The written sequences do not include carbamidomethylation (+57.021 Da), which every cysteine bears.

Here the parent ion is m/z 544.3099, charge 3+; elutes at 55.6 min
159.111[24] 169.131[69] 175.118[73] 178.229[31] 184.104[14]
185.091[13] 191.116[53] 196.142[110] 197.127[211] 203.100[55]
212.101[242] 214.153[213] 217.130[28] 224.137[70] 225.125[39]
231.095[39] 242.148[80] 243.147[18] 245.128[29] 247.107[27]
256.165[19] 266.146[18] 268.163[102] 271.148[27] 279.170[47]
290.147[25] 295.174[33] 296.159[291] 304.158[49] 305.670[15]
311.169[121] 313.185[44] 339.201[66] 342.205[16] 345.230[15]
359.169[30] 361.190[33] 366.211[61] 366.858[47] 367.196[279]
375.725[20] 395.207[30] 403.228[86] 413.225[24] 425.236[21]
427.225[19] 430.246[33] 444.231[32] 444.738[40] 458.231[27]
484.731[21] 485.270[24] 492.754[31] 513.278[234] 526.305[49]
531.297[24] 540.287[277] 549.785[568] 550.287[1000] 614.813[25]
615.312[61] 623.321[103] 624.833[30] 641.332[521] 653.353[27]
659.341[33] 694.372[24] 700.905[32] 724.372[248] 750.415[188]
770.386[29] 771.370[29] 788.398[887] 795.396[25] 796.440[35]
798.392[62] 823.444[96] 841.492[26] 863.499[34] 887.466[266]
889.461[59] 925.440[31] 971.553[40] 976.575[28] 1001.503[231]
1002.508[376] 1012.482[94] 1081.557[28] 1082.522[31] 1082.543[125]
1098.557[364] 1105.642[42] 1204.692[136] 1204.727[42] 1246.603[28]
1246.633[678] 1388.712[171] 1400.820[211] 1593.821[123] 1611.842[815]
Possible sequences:
1. TEPVVEILPHVIER [fairly high]
Chemical formula: C74H123N19O22
Monoisotopic mass: 1629.9090 Da
Precursor error: -0.7 ppm
Share of listed intensity explained: 10%
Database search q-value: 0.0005
Protein match: Dynactin subunit 2 (DCTN2-p50, Q7K2D2)
Location: 296-309
Organism: Drosophila melanogaster
Neutral mass: 1629.908 Da
Order not shown by the fragments: T1-E2, P3-V4, H10-I12
Labelled peaks: y1 175.118; a2 203.100; b2 231.095; y2 304.158; y6-NH3++ 367.196; b4 427.225; y5 653.353; y12++ 700.905; y6 750.415; y7 863.499; y8 976.575; y9 1105.642; y10 1204.692; y12 1400.820
Likely also present: QLAAFPNVFTHVER, charge 3, m/z 543.62; its peaks: b2 242.148; b3 313.185; y3 403.228; y5 641.332; y6 788.398; y7 887.466; y8 1001.503; y9 1098.557

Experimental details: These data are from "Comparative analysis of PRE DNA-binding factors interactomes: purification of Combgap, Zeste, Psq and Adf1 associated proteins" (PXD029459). The sample was obtained from Drosophila melanogaster. Sample conditions: strain: S2 cells; material: nuclear extract; extract: immunoprecipitation eluate. Enzyme used for proteolysis: trypsin. Measurements were performed with Orbitrap Fusion Lumos as the instrument.